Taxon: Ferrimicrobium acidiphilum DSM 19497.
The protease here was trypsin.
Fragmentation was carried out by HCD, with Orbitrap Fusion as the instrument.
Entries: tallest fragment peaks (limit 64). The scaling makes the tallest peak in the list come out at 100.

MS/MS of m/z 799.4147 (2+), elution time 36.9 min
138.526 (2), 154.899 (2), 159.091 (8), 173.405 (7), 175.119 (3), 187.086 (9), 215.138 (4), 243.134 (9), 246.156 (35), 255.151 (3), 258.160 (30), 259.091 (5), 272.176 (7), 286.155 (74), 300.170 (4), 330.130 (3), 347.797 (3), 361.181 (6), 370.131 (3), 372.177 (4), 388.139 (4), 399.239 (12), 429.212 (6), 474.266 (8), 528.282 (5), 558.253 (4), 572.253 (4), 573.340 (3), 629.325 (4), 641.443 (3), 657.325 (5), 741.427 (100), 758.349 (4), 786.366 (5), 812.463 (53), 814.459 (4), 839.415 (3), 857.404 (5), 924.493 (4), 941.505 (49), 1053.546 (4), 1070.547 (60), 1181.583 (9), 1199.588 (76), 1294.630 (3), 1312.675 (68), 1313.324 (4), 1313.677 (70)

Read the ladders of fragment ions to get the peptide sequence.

With m/z 799.4147 and charge 2+, the precursor has a neutral mass of 1596.815 Da.

y ions read from the C-terminal end; the starting point is water plus a proton (19.018):
y1 175.119: +156.101 = R
y2 246.156: +71.037 = A
y3 361.181: +115.025 = D
y4 474.266: +113.085 = L/I
y5 573.340: +99.074 = V
y7 741.427: +168.087 = possibly A + P (order not shown)
y8 812.463: +71.036 = A
y9 941.505: +129.042 = E
y10 1070.547: +129.042 = E
y11 1199.588: +129.041 = E
y12 1312.675: +113.087 = L/I
What remains between the final y ion and the whole peptide (MH+)? 285.15 = possibly E + R, or V + W (order not shown)

The b ladder begins at 1.007 (a proton) and is read from the N-terminus:
b2 286.155: +285.148 = possibly E + R, or V + W (order not shown)
b3 399.239: +113.084 = L/I
b4 528.282: +129.043 = E
b5 657.325: +129.043 = E
b6 786.366: +129.041 = E
b7 857.404: +71.038 = A

From these steps alone: [gap 285.148]LEEEA[gap 168.087]VLDAR. L stands for leucine or isoleucine, which have the same mass.

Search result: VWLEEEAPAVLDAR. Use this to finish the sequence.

Gap 285.148 -> VW (285.148)
Gap 168.087 -> PA (168.090)
The peptide's calculated mass is 1596.815 Da.

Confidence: firm, 99%
Peak annotations: immonium W = 159.091, y1 = 175.119, LE-CO internal = 215.138, LE internal = 243.134, y2 = 246.156, a2 = 258.160, EE internal = 259.091, WL-CO internal = 272.176, b2 = 286.155, WL internal = 300.170, EEA internal = 330.130, y3 = 361.181, LEE internal = 372.177, b3 = 399.239, WLE internal = 429.212, y4 = 474.266, b4 = 528.282, WLEE internal = 558.253, y5 = 573.340, a5 = 629.325, b5 = 657.325, y7 = 741.427, b6 = 786.366, y8 = 812.463, b7 = 857.404, y9 = 941.505, y10 = 1070.547, y11-H2O = 1181.583, y11 = 1199.588, y12 = 1312.675, y12 M+1 = 1313.677